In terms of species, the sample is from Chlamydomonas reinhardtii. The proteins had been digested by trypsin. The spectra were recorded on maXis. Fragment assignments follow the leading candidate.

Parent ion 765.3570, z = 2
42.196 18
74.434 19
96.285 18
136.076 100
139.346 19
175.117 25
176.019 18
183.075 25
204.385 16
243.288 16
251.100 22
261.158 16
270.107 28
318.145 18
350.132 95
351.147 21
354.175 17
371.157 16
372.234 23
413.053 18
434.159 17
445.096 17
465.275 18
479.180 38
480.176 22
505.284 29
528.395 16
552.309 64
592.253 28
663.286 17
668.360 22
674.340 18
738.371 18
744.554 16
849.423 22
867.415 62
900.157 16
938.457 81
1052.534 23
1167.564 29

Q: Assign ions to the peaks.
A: 136.076 imm(Y), 175.117 y1, 183.075 b2-H2O, 350.132 internal AYD, 479.180 b4, 552.309 y4, 592.253 b5, 663.286 b6, 738.371 y6, 849.423 y7-H2O, 867.415 y7, 938.457 y8

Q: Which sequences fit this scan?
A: [Acetyl]-SAYDLAEADYLTR [high, 99%]

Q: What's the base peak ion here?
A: It is imm(Y) at m/z 136.076: the immonium ion of tyrosine.

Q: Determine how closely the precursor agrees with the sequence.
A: Calculated m/z 765.3596 implies an error of -3.3 ppm.